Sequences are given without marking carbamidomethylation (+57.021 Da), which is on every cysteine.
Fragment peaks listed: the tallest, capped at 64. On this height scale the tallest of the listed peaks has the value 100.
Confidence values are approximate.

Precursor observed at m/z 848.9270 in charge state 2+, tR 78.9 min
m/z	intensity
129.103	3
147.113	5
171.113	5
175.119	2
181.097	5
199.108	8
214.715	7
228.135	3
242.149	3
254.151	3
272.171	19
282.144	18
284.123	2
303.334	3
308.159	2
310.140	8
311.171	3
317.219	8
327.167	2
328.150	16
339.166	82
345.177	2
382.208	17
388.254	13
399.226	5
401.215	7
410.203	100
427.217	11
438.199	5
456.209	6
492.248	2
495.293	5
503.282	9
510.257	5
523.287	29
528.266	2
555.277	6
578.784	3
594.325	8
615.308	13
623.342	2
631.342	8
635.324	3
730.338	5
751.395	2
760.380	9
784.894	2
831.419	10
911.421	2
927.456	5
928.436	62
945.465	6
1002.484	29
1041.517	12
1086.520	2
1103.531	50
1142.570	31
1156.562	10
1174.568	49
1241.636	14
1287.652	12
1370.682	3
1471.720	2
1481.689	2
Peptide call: (pyro)-QAVGALATGNAEQDAGIK 99%
PTMs: cyclisation to pyroglutamate on the N-terminus; Chemical formula: C71H117N21O27; Precursor mass error: -2.0 ppm; Share of listed intensity explained: 73%; Backbone bonds with an ion: 14 of 17
Annotation: y1-H2O = 129.103, y1 = 147.113, internal AV = 171.113, internal AVG = 228.135, internal GAL = 242.149, a3 = 254.151, b3 = 282.144, a4 = 311.171, y3 = 317.219, b4 = 339.166, a5 = 382.208, y4 = 388.254, b5 = 410.203, a6 = 495.293, y5 = 503.282, b6 = 523.287, y12-H2O^2 = 578.784, b7 = 594.325, y6 = 631.342, y13-H2O^2 = 635.324, y7 = 760.380, y17-NH3^2 = 784.894, y8 = 831.419, y9-H2O = 927.456, y9-NH3 = 928.436, y9 = 945.465, y10 = 1002.484, y11 = 1103.531, y12-H2O = 1156.562, y12 = 1174.568, y13 = 1287.652

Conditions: Enzyme used for proteolysis: trypsin. The mass spectrometer was Q Exactive HF.